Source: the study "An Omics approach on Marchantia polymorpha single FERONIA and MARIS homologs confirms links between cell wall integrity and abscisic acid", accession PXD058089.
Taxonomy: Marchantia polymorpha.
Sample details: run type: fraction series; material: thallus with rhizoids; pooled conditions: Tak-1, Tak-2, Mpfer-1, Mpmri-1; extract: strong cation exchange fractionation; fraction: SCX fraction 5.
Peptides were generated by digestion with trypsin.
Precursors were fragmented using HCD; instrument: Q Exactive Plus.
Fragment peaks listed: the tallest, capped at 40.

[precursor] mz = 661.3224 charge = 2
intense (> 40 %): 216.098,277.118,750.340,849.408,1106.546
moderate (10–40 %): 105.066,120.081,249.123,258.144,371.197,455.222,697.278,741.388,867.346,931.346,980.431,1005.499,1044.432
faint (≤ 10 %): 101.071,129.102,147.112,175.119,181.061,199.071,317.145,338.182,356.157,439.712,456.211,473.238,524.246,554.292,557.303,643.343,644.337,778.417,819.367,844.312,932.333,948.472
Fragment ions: 101.071 (Q immonium); 175.119 (y1); 199.071 (b2-17); 216.098 (b2); 258.144 (int TGV); 317.145 (b3); 338.182 (y2); 356.157 (b4-18); 455.222 (b5-18); 456.211 (b5-17); 473.238 (b5); 524.246 (y4); 554.292 (b6-18); 750.340 (y6); 849.408 (y7); 948.472 (y8); 1005.499 (y9); 1106.546 (y10)
Peptide: SQTGVVPEGEYR, probability 99%
Modifications: none
Precursor error: -0.6 ppm
Intensity explained: 53%
Cleavages seen: 8 of 11
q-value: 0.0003
Observed mass: 1320.630 Da
Another precursor seems to contribute: FELSM(+15.99)STC(+57.02)SDK (2+, m/z 660.77): 147.112 (y1); 277.118 (b2); 697.278 (y6); 844.312 (y7); 931.346 (y8); 1044.432 (y9)